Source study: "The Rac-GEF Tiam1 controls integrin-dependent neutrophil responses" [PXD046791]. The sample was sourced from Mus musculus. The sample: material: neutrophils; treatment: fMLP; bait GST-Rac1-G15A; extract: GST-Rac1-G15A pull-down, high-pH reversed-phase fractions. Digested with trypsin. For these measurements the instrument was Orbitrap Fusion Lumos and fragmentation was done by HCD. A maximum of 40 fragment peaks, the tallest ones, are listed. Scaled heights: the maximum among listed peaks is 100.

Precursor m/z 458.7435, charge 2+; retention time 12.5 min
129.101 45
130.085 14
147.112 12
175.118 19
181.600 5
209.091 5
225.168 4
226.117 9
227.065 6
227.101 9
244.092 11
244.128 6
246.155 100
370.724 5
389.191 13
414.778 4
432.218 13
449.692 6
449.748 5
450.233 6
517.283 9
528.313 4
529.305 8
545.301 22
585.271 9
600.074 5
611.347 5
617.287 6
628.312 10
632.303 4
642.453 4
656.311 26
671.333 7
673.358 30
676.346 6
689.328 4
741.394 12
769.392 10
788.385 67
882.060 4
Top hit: KDQLADAR - secure
Chemical formula: C37H65N13O14; Error: -5.4 ppm; Explained intensity: 54%; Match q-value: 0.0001; Observed mass: 915.472 Da; Order not shown by the fragments: A5-D6
Identified fragments:
175.118 → y1+
246.155 → y2+
432.218 → y4+
545.301 → y5+
673.358 → y6+
788.385 → y7+
244.128 → b2+
671.333 → b6+
226.117 → b2-H2O+
227.101 → b2-NH3+
450.233 → precursor-NH3++
244.092 → internal-DQ